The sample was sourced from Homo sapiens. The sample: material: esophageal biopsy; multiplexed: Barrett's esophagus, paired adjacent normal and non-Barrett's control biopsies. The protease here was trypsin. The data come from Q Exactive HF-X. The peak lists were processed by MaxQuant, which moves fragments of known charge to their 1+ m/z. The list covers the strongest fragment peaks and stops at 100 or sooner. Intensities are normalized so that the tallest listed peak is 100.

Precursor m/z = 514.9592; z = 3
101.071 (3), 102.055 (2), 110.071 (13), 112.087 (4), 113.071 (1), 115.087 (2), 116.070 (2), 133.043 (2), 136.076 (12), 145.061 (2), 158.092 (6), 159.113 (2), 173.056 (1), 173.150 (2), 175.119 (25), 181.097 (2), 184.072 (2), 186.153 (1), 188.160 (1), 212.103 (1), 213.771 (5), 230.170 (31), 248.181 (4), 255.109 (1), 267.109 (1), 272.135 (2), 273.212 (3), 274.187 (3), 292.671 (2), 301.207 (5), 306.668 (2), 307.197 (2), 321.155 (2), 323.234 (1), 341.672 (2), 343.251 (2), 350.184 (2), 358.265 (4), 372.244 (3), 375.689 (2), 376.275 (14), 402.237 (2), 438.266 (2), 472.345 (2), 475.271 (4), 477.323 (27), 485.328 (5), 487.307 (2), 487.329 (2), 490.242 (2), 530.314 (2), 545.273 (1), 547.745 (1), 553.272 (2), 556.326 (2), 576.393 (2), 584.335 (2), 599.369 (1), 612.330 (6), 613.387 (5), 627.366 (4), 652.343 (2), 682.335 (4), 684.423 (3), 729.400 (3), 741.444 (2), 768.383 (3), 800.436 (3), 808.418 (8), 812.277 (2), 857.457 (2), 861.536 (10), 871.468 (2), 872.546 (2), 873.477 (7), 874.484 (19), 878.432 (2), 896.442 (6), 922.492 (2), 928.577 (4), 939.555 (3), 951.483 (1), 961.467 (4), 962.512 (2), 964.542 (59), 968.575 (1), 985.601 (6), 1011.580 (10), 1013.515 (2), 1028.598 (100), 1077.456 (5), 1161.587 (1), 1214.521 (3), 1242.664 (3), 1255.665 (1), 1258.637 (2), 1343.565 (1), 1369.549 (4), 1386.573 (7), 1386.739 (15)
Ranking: {"(tmt)-AHEDSEK(tmt)LR": "strong, 90%"}
PTMs: a TMT 6/10/11-plex tag on the N-terminus and a TMT 6/10/11-plex tag on K7 | Theoretical neutral mass: 1541.8567 Da | Precursor error: -0.6 ppm | Explained intensity: 19% | Backbone bonds with an ion: 6 of 8 | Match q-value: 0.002 | Source protein: Rab GTPase-binding effector protein 2 (RABEP2, Q9H5N1) | Location: 145-153 | Species: Homo sapiens | Neutral mass: 1541.856 Da | Order taken from the database: E3-D4, S5-E6
Peak annotations:
m/z 102.06: immonium E
m/z 110.07: immonium H
m/z 112.09: immonium R-NH3
m/z 158.09: y1-NH3
m/z 175.12: y1
m/z 230.17: tag ion
m/z 273.21: a1
m/z 301.21: b1
m/z 323.23: y3++
m/z 341.67: b4++
m/z 438.27: b2
m/z 682.34: b4
m/z 861.54: y5
m/z 1242.66: y8
m/z 1255.67: b7